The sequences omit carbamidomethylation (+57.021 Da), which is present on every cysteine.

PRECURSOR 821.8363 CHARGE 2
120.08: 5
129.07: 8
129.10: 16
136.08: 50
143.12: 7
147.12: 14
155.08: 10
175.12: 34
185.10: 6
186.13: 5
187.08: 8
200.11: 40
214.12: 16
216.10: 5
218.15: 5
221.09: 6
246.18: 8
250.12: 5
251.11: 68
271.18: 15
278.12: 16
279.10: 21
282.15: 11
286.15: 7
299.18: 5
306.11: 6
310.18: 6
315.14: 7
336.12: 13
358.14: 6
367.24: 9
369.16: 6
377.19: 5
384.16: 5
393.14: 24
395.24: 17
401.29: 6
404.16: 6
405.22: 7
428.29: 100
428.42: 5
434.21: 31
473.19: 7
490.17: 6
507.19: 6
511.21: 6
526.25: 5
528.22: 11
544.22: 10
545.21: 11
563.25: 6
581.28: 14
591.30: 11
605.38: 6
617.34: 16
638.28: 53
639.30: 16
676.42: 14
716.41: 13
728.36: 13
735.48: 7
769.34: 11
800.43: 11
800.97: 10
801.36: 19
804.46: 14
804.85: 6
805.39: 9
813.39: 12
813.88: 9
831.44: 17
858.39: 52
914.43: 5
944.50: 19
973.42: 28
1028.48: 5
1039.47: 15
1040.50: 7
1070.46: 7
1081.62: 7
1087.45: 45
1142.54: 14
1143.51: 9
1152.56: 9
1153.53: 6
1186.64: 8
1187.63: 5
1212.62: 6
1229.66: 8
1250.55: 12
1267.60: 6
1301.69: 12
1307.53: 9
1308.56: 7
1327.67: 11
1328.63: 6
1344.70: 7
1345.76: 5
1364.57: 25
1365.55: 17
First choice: DYGGYNDGYGFGSDR
Confidence in the match: secure, 99%
Also possible: none close
Chemical formula: C71H91N19O27; Cleavages seen: 11 of 14; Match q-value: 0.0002; Protein match: Heterogeneous nuclear ribonucleoprotein H2 (HNRNPH2, P55795); Residues: 245-259; Protein's organism: Homo sapiens; Neutral mass: 1641.658 Da; Cleavage: one end was not made by the enzyme; Order not fixed by the main ion series: D1-Y2, Y9-G10, S13-D14
Peak assignments: 175.12 [y1 +R]; 377.19 [y3 +SD]; 434.21 [y4 +G]; 581.28 [y5 +F]; 801.36 [y7 +YG]; 858.39 [y8 +G]; 973.42 [y9 +D]; 1087.45 [y10 +N]; 544.22 [y10(2+)]; 1307.53 [y12 +GY]; 1364.57 [y13 +G]; 279.10 [b2 +DY]; 336.12 [b3 +G]; 393.14 [b4 +G]; 563.25 [y5-18]; 251.11 [a2]; 278.12 [internal YGG]; 120.08 [Imm-F]; 136.08 [Imm-Y]

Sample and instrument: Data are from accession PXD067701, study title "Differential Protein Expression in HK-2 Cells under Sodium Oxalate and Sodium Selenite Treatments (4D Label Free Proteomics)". The sample material stems from Homo sapiens. Sample details: strain: HK-2; material: cells. The digestion used trypsin. These are HCD spectra acquired on Q Exactive.